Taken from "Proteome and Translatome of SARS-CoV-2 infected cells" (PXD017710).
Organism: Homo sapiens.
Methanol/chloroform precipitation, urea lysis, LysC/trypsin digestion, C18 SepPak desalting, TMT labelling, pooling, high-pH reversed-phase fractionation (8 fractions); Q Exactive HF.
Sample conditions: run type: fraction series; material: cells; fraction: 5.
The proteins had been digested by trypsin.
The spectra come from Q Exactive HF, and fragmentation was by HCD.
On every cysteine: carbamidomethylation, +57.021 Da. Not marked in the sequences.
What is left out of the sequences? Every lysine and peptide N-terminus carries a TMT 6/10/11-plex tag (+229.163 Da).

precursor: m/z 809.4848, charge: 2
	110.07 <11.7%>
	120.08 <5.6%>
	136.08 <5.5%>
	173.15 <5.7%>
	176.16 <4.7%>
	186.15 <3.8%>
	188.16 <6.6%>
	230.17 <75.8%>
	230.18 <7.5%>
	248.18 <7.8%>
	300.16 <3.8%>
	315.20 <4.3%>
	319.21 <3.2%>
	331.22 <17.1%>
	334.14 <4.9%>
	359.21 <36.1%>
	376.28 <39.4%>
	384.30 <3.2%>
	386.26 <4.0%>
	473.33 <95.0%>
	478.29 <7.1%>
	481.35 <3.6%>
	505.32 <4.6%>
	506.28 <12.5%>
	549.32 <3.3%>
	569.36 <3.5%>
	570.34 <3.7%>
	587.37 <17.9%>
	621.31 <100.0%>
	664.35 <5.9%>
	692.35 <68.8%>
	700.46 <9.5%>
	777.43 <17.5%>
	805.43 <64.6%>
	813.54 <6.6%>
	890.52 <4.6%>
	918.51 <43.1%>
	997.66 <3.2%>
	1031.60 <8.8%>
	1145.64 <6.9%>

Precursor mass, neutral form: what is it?
In daltons, 1616.955, from (m/z − 1.00728) × 2.

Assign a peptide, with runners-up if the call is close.
EFDAILINPK
Estimated confidence: 99%

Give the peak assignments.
{"120.08": "imm(F)", "230.17": "whole tag", "300.16": "internal-DAI", "331.22": "a1", "334.14": "internal-FDA", "359.21": "b1", "376.28": "y1", "473.33": "y2", "478.29": "a2", "506.28": "b2", "569.36": "y3-H2O", "570.34": "y3-NH3", "587.37": "y3", "621.31": "b3", "664.35": "a4", "692.35": "b4", "700.46": "y4", "777.43": "a5", "805.43": "b5", "813.54": "y5", "890.52": "a6", "918.51": "b6", "997.66": "y7", "1031.60": "b7", "1145.64": "b8"}

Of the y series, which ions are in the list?
y1, y2, y3, y4, y5 and y7.

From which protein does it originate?
Guanine deaminase (GDA, Q9Y2T3), residues 394 to 403.

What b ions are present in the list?
b1, b2, b3, b4, b5, b6, b7 and b8.